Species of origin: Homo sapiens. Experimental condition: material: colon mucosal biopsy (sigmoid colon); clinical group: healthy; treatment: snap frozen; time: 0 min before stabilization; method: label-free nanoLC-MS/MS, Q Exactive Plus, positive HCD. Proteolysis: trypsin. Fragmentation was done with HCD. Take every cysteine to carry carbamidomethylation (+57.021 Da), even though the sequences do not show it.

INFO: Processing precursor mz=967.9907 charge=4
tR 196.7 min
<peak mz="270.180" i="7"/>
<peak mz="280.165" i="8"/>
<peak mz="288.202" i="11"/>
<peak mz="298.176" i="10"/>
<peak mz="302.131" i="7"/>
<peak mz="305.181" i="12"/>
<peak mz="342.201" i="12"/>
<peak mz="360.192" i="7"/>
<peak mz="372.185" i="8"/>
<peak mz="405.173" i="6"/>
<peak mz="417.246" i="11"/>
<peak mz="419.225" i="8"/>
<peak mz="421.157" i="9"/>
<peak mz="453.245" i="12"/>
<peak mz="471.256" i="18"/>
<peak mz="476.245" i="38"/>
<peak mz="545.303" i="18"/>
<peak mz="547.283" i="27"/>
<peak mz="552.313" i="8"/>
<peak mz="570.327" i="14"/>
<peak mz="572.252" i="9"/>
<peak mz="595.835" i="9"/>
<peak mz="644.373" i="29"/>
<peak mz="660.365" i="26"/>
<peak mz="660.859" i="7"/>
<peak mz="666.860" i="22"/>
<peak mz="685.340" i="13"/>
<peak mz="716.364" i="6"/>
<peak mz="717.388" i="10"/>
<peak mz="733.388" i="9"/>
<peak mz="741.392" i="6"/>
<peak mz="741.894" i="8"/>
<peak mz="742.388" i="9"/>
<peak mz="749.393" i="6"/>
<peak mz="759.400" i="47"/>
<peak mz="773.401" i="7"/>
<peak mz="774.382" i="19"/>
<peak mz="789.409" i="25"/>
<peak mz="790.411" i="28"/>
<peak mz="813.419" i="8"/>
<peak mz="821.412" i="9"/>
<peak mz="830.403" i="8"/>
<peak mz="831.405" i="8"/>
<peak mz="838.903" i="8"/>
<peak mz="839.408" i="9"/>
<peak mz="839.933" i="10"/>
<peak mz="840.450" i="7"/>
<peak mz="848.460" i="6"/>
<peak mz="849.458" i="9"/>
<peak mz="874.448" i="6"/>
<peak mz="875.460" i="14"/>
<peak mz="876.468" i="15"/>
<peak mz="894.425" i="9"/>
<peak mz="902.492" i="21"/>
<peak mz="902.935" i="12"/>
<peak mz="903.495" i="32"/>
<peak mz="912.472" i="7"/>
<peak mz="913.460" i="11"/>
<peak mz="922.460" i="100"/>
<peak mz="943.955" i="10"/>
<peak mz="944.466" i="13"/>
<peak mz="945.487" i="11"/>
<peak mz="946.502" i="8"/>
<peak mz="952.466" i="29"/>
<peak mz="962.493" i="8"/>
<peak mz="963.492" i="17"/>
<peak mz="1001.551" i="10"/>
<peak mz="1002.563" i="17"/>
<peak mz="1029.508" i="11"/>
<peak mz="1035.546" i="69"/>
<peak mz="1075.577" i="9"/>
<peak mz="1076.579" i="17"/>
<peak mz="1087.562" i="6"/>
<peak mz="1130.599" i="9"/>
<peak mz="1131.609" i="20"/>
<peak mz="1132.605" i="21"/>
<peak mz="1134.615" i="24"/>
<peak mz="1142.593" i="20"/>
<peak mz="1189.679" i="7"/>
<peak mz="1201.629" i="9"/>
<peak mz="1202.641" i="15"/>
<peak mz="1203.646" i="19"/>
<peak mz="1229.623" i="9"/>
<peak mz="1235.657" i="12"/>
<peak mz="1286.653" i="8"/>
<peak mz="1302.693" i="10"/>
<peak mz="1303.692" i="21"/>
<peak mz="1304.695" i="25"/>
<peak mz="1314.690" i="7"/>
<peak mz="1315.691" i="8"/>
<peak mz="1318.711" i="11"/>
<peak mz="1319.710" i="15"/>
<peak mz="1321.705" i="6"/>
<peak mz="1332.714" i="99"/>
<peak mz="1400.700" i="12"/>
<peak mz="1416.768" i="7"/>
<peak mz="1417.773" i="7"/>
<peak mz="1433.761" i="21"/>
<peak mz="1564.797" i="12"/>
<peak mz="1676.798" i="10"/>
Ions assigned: 922.460 (y7), 1332.714 (y11), 1035.546 (y8), 759.400 (y6), 644.373 (y5), 952.466 (b17^2), 1134.615 (y9), 666.860 (y11^2), 1433.761 (y12), 1142.593 (b10), 1203.646 (a11 2nd isotope), 774.382 (b14^2), 545.303 (y4), 1202.641 (a11 isotope), 685.340 (b6), 1400.700 (b13), 902.935 (b16^2), 1235.657 (y10), 342.201 (b3), 1564.797 (y13), 288.202 (y2), 417.246 (y3), 1029.508 (b9), 298.176 (internal PTV), 1676.798 (b15), 717.388 (y12^2), 943.955 (b17-NH3^2), 839.408 (b15^2 isotope), 421.157 (internal GMMT), 742.388 (y6-H2O isotope), 1201.629 (a11), 894.425 (b16-NH3^2), 1229.623 (b11), 572.252 (b5), 372.185 (internal LSGN), 838.903 (b15^2), 280.165 (internal PTV-H2O), 1286.653 (b12), 1315.691 (y11-NH3), 270.180 (internal IVG), 1087.562 (y19-H2O^2), 741.392 (y6-H2O), 405.173 (internal FEQ)
Candidates:
* DLIDDLKSELSGNFEQVIVGMMTPTVLYDVQELR isolated at M+1	strong
Monoisotopic mass: 3866.9322 Da
Share of listed intensity explained: 52%
Bond coverage: 24 of 33
Measured neutral mass: 3867.934 Da (M+1 peak)
Order not shown by the fragments: D1-I3, K7-E9, I18-M21, L33-R34